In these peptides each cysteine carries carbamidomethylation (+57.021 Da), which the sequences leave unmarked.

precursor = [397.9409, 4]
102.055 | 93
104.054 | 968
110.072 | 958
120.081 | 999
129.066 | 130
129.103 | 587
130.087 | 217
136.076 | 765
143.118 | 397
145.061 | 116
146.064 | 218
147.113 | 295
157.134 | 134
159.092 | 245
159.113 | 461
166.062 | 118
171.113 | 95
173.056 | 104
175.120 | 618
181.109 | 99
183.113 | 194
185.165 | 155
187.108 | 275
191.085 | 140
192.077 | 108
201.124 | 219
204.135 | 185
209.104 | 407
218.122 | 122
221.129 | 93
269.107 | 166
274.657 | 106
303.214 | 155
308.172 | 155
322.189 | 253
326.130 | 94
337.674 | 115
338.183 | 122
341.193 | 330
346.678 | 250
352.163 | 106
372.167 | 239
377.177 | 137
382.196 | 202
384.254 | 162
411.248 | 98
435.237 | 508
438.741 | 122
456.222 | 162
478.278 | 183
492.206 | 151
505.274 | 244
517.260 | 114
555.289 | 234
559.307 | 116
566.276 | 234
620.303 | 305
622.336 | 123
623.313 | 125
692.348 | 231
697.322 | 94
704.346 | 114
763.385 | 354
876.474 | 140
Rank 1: VAHYYSTFDSDRK [80%]
Annotated peaks: 147.113 -> y1 | 303.214 -> y2 | 505.274 -> y4 | 620.303 -> y5 | 171.113 -> b2 | 308.172 -> b3 | 129.103 -> y1-H2O | 130.087 -> y1-NH3 | 352.163 -> b6-H2O(2+) | 143.118 -> a2 | 372.167 -> int(AHY) | 110.072 -> Imm-H | 120.081 -> Imm-F | 136.076 -> Imm-Y

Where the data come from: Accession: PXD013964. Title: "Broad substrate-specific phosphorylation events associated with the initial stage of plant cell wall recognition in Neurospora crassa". The biological material was derived from Neurospora crassa. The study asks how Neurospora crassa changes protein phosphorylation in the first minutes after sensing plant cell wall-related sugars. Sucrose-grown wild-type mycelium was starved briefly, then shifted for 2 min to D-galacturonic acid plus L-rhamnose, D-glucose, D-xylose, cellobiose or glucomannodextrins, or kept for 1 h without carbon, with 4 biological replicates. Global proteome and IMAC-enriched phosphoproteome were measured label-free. Recorded for this sample: strain: FGSC 2489; genotype: wild type; medium: Vogel's salts, pre-grown on 2% sucrose; treatment: cellobiose; dose: 0.5%; time: 2 minute. The proteins underwent trypsin digestion. Measured on Q Exactive.